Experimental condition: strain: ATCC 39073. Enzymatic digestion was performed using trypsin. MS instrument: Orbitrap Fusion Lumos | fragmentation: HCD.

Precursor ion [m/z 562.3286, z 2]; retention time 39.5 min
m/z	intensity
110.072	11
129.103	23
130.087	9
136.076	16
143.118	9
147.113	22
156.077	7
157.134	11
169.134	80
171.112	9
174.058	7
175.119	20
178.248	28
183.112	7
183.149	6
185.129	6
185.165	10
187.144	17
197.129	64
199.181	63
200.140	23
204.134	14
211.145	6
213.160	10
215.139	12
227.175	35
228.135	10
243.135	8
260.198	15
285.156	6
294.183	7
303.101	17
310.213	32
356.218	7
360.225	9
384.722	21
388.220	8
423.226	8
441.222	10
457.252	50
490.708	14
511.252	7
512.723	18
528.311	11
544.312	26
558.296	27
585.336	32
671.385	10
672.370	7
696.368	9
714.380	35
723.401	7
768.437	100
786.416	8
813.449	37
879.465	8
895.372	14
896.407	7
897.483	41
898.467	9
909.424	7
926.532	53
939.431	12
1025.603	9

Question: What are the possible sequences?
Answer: LIEPITPGQR
Match probability: 0.98
Next best: none

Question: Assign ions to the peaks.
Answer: 175.119 [y1]; 199.181 [a2]; 227.175 [b2]; 356.218 [b3]; 384.722 [y7^2]; 457.252 [y4]; 558.296 [y5]; 671.385 [y6]; 768.437 [y7]; 879.465 [y8-18]; 897.483 [y8]

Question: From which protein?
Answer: Subtilase family protein (Moth_0292, Q2RLR3), residues 15 to 24.

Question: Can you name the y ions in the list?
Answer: y1, y4, y5, y6, y7 and y8.

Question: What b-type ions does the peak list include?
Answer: b2 and b3.

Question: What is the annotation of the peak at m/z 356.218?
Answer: The peak at m/z 356.218 is assigned to b3, which represents the first 3 residues (LIE), charge 1+.